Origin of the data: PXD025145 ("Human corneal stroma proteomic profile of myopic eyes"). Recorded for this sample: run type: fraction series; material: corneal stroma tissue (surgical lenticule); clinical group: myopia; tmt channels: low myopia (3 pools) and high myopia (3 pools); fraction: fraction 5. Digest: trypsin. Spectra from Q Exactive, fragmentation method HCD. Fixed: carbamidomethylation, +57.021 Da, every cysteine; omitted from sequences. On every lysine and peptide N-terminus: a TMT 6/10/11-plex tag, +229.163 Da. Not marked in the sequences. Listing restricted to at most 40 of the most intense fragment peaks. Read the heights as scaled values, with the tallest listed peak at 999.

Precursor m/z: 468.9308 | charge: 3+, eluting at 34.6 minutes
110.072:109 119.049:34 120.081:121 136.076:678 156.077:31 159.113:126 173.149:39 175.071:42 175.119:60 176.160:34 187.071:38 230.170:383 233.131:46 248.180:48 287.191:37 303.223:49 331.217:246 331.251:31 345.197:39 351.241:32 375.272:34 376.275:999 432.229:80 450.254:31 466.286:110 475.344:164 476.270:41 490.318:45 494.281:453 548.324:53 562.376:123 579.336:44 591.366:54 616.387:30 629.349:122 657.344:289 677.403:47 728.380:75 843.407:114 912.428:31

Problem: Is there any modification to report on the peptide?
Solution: No, nothing to report.

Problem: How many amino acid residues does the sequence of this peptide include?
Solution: 8 amino acid residues.

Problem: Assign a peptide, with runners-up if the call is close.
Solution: TYYADSVK (confident)

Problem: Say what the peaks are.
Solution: 136.076: immonium Y, 187.071: int AD, 230.170: cleaved tag, 303.223: a(1), 331.217: b(1), 376.275: y(1), 466.286: a(2), 475.344: y(2), 476.270: b(2)-18, 494.281: b(2), 562.376: y(3), 629.349: a(3), 657.344: b(3), 677.403: y(4), 728.380: b(4), 843.407: b(5), 912.428: b(6)-18

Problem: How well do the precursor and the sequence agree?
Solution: Against the calculated m/z of 468.9307, the error is +0.2 ppm.

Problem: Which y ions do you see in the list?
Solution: y1, y2, y3 and y4.

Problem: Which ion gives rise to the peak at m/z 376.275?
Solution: m/z 376.275 is assigned as y(1), that is, the last residue (K), charge 1+.

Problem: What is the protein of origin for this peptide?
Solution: Immunoglobulin heavy variable 3-64D (IGHV3-64D, A0A0J9YX35), residues 77 to 84; number of other genes with the same peptide: 7.